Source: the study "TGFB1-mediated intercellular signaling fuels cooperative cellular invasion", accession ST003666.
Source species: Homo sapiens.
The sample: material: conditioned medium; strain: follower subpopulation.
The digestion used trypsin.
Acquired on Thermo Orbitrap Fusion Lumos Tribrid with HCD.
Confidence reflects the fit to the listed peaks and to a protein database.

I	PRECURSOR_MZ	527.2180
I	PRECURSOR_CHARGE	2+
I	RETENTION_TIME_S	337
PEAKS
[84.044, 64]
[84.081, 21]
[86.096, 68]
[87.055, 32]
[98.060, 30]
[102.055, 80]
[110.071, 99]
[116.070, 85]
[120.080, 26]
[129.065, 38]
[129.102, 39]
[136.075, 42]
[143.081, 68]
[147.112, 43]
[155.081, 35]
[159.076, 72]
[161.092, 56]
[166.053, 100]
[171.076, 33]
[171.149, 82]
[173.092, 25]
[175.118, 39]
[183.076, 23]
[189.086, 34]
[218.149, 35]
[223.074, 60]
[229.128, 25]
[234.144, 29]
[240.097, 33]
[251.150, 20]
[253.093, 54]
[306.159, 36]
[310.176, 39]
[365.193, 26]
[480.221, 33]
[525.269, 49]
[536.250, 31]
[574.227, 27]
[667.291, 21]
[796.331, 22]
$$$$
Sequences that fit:
1) EQEMTEMR (90%)
Precursor mass error: -5.0 ppm
Intensity explained: 18%
Bonds covered: 5 of 7
Precursor neutral mass: 1052.421 Da
Stretches of unproven order: E1-Q2, T5-E6
Interpreted peaks:
* 102.055 = a1
* 84.044 = imm E-H2O
* 175.118 = y1
* 306.159 = y2
* 240.097 = b2-H2O
* 536.250 = y4
* 796.331 = y6
* 667.291 = y5